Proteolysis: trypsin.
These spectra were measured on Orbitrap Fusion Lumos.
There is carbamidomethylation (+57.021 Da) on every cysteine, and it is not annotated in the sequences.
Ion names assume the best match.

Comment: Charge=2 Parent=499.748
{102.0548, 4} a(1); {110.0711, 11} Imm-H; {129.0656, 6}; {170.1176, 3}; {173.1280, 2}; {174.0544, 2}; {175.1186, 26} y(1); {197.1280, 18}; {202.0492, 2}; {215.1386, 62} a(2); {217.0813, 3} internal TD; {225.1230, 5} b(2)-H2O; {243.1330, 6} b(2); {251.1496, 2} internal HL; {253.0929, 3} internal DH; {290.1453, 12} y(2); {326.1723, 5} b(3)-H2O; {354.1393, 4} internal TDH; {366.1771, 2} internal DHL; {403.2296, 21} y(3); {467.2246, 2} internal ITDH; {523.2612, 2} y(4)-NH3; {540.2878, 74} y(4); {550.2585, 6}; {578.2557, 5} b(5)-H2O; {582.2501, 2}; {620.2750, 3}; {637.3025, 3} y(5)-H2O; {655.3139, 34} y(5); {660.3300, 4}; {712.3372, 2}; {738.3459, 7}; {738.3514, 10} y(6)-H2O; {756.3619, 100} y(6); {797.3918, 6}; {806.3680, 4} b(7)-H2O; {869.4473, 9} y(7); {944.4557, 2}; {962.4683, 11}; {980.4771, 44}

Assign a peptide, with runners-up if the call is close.
EITDHLDR - 99%

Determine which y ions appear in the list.
y1, y2, y3, y4, y5, y6 and y7.

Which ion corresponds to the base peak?
It is y(6) at m/z 756.3619: the last 6 residues (TDHLDR), charge 1+.